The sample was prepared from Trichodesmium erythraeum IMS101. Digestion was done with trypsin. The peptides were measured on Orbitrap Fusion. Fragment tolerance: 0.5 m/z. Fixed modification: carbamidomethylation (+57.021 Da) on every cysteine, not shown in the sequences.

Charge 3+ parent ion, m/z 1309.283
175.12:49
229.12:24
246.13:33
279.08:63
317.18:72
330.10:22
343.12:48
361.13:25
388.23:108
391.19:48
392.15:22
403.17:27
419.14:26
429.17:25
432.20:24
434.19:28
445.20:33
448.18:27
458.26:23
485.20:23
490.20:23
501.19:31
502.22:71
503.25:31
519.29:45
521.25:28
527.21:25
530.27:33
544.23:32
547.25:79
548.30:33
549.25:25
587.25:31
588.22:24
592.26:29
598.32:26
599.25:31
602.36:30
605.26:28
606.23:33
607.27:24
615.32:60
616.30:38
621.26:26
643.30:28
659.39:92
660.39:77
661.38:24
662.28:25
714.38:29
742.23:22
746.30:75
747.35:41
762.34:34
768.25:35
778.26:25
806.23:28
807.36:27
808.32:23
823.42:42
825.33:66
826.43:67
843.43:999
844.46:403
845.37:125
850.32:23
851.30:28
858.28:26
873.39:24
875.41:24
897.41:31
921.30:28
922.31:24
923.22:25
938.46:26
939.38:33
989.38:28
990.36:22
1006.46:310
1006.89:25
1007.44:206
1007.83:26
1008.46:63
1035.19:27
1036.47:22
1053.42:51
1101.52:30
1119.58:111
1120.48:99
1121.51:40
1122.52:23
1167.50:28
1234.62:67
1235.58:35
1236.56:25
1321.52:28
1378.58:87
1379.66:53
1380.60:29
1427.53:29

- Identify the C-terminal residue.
  R, that is, arginine.

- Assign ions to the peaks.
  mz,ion
175.12,y1
246.13,y2
317.18,y3
388.23,y4
501.19,y5
602.36,y6
659.39,y7
746.30,y8
843.43,y9
1006.46,y10
1119.58,y11
1234.62,y12
1378.58,y14
547.25,b5
823.42,b7
938.46,b8
1053.42,b9
229.12,y2-NH3
826.43,y9-NH3
1101.52,y11-H2O
530.27,b5-NH3
643.30,b6-NH3
1036.47,b9-NH3
548.30,b5 isotope
747.35,y8 isotope
844.46,y9 isotope
1120.48,y11 isotope
1235.58,y12 isotope
1379.66,y14 isotope

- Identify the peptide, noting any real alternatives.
  LGVNYLYDDINFVVSGVNSGCNM(ox)GSDIYPSGTIAAAR
Assignment confidence: very high

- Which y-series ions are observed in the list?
  y1, y2, y3, y4, y5, y6, y7, y8, y9, y10, y11, y12 and y14.